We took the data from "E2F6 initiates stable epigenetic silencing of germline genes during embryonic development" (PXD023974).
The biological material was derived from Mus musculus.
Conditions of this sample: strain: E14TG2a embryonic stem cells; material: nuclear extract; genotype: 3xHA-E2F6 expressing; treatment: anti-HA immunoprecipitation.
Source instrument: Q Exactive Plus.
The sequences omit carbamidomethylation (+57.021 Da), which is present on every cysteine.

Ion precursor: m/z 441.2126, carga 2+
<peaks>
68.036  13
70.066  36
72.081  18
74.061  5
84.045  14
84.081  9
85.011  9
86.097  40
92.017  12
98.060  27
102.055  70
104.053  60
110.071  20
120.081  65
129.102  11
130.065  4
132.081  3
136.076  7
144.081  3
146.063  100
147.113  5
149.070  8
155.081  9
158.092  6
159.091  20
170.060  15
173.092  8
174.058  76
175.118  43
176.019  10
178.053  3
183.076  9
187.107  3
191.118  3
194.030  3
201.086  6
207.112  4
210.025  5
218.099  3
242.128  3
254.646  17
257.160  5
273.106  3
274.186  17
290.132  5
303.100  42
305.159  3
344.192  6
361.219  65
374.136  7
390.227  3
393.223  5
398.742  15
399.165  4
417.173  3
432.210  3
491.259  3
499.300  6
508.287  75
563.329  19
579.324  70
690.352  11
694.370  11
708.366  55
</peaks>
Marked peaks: 72.08 immonium V, 84.05 immonium E-H2O, 102.06 immonium E, 104.05 immonium M, 120.08 immonium F, 146.06 a1+, 158.09 y1-NH3+, 173.09 internal EA-CO, 174.06 b1+, 175.12 y1+, 183.08 internal EA-H2O, 187.11 internal SV, 201.09 internal EA, 254.65 y4++, 257.16 y2-NH3+, 274.19 y2+, 303.10 b2+, 344.19 y3-NH3+, 361.22 y3+, 374.14 b3+, 432.21 precursor-H2O++, 491.26 y4-NH3+, 508.29 y4+, 579.32 y5+, 690.35 y6-H2O+, 708.37 y6+
Best candidate: (ac)-MEAFSVR - 0.99
Monoisotopic mass: 880.4113 Da
Share of listed intensity explained: 70%
Backbone bonds with an ion: 6 of 6
Protein match: CWF19-like protein 2 (Cwf19l2, Q8BG79)
Protein's organism: Mus musculus
Measured neutral mass: 880.411 Da